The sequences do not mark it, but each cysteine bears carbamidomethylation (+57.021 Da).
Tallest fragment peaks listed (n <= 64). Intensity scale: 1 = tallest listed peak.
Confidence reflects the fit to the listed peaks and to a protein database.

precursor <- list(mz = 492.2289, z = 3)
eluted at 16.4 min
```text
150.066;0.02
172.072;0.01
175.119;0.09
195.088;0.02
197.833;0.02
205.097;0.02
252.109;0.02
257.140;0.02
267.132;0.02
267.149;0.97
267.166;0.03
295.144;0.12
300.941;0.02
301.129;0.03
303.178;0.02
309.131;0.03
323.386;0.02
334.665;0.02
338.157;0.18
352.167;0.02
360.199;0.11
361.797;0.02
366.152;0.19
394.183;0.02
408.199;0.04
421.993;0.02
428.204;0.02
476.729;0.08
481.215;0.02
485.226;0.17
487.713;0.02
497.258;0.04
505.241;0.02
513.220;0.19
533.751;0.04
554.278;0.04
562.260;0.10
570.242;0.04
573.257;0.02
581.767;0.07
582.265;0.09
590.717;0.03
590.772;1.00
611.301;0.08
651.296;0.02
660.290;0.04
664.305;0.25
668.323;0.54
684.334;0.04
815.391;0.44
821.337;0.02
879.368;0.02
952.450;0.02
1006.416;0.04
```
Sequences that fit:
1) FFGGGGHFGGGHGQR [0.99]
Modified residues: none
Formula: C66H87N23O17
Intensity explained: 75%
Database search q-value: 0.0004
Labelled peaks:
```text
150.066;0.02 "?"
172.072;0.01 "internal-GGG"
175.119;0.09 "y1"
195.088;0.02 "internal-GH"
197.833;0.02 "?"
205.097;0.02 "internal-FG"
252.109;0.02 "internal-GGH"
257.140;0.02 "?"
267.132;0.02 "?"
267.149;0.97 "a2"
267.166;0.03 "?"
295.144;0.12 "b2"
300.941;0.02 "?"
301.129;0.03 "?"
303.178;0.02 "y2"
309.131;0.03 "internal-GGGH"
323.386;0.02 "?"
334.665;0.02 "y7^2"
338.157;0.18 "?"
352.167;0.02 "b3"
360.199;0.11 "y3"
361.797;0.02 "?"
366.152;0.19 "?"
394.183;0.02 "y13^3"
408.199;0.04 "y8^2"
421.993;0.02 "?"
428.204;0.02 "?"
476.729;0.08 "y9^2"
481.215;0.02 "?"
485.226;0.17 "?"
487.713;0.02 "?"
497.258;0.04 "y4"
505.241;0.02 "y10^2"
513.220;0.19 "?"
533.751;0.04 "y11^2"
554.278;0.04 "y5"
562.260;0.10 "y12^2"
570.242;0.04 "?"
573.257;0.02 "?"
581.767;0.07 "?"
582.265;0.09 "?"
590.717;0.03 "?"
590.772;1.00 "y13^2"
611.301;0.08 "y6"
651.296;0.02 "y7-NH3"
660.290;0.04 "b7"
664.305;0.25 "y14^2"
668.323;0.54 "y7"
684.334;0.04 "?"
815.391;0.44 "y8"
821.337;0.02 "?"
879.368;0.02 "?"
952.450;0.02 "y9"
1006.416;0.04 "?"
```

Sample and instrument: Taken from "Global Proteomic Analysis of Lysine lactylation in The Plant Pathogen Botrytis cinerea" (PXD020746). Mycelia grown in YEPD, lysed in urea buffer, TCA/acetone precipitated, trypsin digested, high-pH reverse-phase fractionated, anti-lactyllysine immunoaffinity enriched; nanoLC C18 reversed-phase, Q Exactive Orbitrap data-dependent MS/MS. Sample details: organism: Botrytis cinerea; strain: B05.10; material: mycelium; genotype: wild type; medium: YEPD; extract: anti-lactyllysine enriched tryptic peptides. Enzymatic digestion was performed using trypsin. How were the spectra acquired? On Q Exactive HF, using HCD.